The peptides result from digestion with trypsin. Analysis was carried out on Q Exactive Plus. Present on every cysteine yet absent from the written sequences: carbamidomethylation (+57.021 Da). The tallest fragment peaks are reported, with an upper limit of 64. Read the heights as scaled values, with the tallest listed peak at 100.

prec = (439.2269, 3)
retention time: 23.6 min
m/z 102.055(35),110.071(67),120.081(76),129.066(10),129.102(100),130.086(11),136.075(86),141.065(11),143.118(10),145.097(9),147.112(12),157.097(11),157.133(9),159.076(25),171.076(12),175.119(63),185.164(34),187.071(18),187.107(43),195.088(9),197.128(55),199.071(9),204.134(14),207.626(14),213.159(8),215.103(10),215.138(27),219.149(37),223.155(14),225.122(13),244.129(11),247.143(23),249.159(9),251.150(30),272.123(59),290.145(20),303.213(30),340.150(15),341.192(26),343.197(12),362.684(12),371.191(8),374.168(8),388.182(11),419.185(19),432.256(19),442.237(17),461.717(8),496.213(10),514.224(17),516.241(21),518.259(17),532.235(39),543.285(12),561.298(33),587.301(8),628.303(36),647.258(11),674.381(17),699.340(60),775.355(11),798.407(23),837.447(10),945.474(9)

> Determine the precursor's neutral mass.
1314.659 Da, calculated as (m/z − 1.00728) × 3.

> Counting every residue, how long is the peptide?
Number of residues: 13.

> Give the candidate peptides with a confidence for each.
{"VGDVFVAGETHGK": "99%"}

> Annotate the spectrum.
mz,ion
147.11,y1 +K
204.13,y2 +G
341.19,y3 +H
442.24,y4 +T
628.30,y6 +GE
699.34,y7 +A
798.41,y8 +V
945.47,y9 +F
157.10,b2 +VG
272.12,b3 +D
371.19,b4 +V
518.26,b5 +F
130.09,y1-NH3
187.11,y2-NH3
129.10,a2
244.13,a3
343.20,a4
102.06,imm. E
110.07,imm. H
120.08,imm. F

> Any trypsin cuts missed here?
It has none.

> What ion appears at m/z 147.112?
m/z 147.112 is labelled y1, which refers to the last residue (K), charge 1+.

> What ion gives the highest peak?
Peak m/z 129.102 -> a2: the first 2 residues (VG), charge 1+, minus CO.

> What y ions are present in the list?
y1, y2, y3, y4, y6, y7, y8 and y9.